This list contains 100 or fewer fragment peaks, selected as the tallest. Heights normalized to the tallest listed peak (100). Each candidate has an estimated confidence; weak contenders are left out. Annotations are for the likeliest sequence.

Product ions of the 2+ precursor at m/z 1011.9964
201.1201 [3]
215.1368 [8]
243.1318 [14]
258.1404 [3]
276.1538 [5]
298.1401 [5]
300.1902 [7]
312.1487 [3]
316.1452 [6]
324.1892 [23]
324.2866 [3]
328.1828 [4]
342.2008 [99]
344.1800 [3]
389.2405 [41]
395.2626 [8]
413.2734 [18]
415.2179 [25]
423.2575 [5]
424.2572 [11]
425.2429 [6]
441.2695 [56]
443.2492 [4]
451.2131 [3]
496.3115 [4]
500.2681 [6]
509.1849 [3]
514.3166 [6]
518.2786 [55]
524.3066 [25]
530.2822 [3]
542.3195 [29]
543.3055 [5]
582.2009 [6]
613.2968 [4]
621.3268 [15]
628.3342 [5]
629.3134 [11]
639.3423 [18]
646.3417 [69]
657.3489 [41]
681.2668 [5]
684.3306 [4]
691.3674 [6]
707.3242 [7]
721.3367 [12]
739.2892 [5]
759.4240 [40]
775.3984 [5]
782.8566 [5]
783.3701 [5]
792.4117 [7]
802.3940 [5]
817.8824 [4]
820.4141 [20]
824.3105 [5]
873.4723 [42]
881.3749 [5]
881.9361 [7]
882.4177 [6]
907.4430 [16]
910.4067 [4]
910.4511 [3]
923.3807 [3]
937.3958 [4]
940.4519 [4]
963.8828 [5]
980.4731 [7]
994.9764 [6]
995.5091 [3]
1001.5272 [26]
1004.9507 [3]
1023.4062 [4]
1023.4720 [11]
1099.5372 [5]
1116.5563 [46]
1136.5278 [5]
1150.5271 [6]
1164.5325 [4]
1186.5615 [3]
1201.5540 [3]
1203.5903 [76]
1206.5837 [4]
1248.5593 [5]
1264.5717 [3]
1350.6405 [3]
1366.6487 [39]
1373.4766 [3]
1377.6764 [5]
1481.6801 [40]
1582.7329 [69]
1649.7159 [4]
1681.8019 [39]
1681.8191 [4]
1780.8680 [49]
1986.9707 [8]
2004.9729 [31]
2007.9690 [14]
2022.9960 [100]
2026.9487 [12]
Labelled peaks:
| m/z | ion |
|---|---|
| 2022.9960 | prec |
| 342.2008 | b3 |
| 1203.5903 | y10 |
| 1582.7329 | y13 |
| 646.3417 | y5 |
| 441.2695 | b4 |
| 518.2786 | y4 |
| 1780.8680 | y15 |
| 1116.5563 | y9 |
| 873.4723 | y7 |
| 389.2405 | y3 |
| 657.3489 | b6 |
| 1481.6801 | y12 |
| 759.4240 | y6 |
| 1366.6487 | y11 |
| 1681.8019 | y14 |
| 542.3195 | b5 |
| 1001.5272 | y8 |
| 415.2179 | VVTD internal |
| 524.3066 | b5-H2O |
| 324.1892 | b3-H2O |
| 820.4141 | b7 |
| 639.3423 | b6-H2O |
| 413.2734 | a4 |
| 907.4430 | b8 |
| 243.1318 | b2 |
| 629.3134 | y5-NH3 |
| 215.1368 | a2 |
| 881.9361 | y15-H2O 2+ |
| 300.1902 | VVT internal |
| 792.4117 | a7 |
| 500.2681 | y4-H2O |
| 882.4177 | y15-NH3 2+ |
| 1150.5271 | b10 |
| 423.2575 | b4-H2O |
| 1377.6764 | b12 |
| 1099.5372 | y9-NH3 |
| 276.1538 | y2 |
| 628.3342 | y5-H2O |
| 782.8566 | y13-H2O 2+ |
| 802.3940 | b7-H2O |
| 1186.5615 | y10-NH3 |
| 258.1404 | y2-H2O |
| 1264.5717 | b11 |
ID: EIVVTDYSDQNLQELEK
Estimated probability: 0.99
Not ruled out: none
Modified residues: none
Molecular formula: C87H139N21O34
Monoisotopic mass: 2021.9793 Da
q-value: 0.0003
Observed mass: 2021.978 Da

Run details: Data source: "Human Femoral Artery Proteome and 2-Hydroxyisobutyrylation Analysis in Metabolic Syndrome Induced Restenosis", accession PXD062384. Material from Homo sapiens was analysed. The peptides result from digestion with trypsin. The data come from timsTOF Pro. Multiply charged fragments may be listed at their singly charged m/z, since the data were charge-deconvoluted.